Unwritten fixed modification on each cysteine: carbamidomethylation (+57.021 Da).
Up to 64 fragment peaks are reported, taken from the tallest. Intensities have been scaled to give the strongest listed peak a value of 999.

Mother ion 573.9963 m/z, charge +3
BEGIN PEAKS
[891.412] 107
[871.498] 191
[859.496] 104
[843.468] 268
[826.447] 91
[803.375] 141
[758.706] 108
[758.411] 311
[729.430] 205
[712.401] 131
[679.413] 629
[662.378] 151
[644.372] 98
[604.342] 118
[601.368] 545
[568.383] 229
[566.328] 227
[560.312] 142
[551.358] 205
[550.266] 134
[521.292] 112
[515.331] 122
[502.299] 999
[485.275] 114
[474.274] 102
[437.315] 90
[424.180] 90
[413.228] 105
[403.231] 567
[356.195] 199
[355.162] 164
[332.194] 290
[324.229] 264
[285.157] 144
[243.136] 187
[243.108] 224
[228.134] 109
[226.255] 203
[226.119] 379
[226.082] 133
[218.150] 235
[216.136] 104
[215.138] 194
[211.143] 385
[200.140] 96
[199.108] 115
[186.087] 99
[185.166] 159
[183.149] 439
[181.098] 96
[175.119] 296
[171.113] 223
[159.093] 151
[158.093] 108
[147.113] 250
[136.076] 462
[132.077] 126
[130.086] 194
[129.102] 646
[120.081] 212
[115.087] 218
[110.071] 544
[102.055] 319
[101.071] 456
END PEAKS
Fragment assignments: {"y1": 147.113, "y2": 218.150, "y3": 332.194, "y4": 403.231, "y5": 502.299, "y6": 601.368, "y7": 729.430, "y8": 843.468, "y10^2": 521.292, "b2": 211.143, "b3": 324.229, "b4": 437.315, "b5": 551.358, "b6": 679.413, "y1-H2O": 129.102, "y1-NH3": 130.086, "y2-H2O": 200.140, "y5-NH3": 485.275, "y7-NH3": 712.401, "y8-NH3": 826.447, "b8-H2O": 859.496, "a2": 183.149, "internal-AN-CO": 158.093, "internal-VA": 171.113, "internal-PT-H2O": 181.098, "internal-AN": 186.087, "internal-PT": 199.108, "internal-QP": 226.119, "internal-LN": 228.134, "internal-NQ": 243.108, "internal-VAN": 285.157, "internal-LNQ": 356.195, "internal-PILNQ": 566.328, "Imm-Q": 101.071}
First choice: LPILNQPTNQVVANAK [near certain]
Mods: none
Chemical formula: C76H130N22O23
Precursor error: -0.5 ppm
Measured neutral mass: 1718.967 Da

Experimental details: Protein digestion was performed with trypsin. Spectrometer: Orbitrap Exploris 480.